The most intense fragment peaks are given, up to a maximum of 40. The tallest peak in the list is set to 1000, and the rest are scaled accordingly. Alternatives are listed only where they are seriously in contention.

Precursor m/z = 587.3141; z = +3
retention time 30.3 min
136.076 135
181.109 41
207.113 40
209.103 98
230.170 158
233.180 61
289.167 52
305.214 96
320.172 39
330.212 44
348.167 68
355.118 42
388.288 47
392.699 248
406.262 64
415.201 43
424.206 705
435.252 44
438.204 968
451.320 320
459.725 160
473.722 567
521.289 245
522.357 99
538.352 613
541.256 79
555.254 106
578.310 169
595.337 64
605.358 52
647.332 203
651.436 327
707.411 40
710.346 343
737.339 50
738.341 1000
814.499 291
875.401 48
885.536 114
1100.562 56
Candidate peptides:
1. [TMTpro]-TDGC[Carbamidomethyl]HAYLSK[TMTpro] (99%)
Modified residues: a TMTpro tag on the N-terminus, carbamidomethylation on C4 and a TMTpro tag on K10 | Formula: C64[13C]14H124N16[15N]4O23S | Monoisotopic mass: 1758.9220 Da | Precursor error: -0.9 ppm | Explained intensity: 70% | Bond coverage: 9 of 9 | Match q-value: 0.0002 | Protein's organism: Rattus norvegicus | Measured neutral mass: 1758.920 Da
Matched peaks:
ion	m/z
y1	451.320
y2	538.352
y3	651.436
y4	814.499
y5	885.536
b1	406.262
b2	521.289
b3	578.310
b4	738.341
b5	875.401
b5²⁺	438.204
b6²⁺	473.722
b7²⁺	555.254
a4	710.346
int(HA-CO)	181.109
int(HA)	209.103
int(GC[Carbamidomethyl]H)	355.118
imm Y	136.076
intact tag	305.214

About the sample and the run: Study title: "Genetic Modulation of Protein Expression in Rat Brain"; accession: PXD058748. organism=Rattus norvegicus. Experimental condition: material: whole brain. The protein sample was treated with trypsin for digestion. Peptides were fragmented with HCD and the spectra were recorded on Orbitrap Fusion.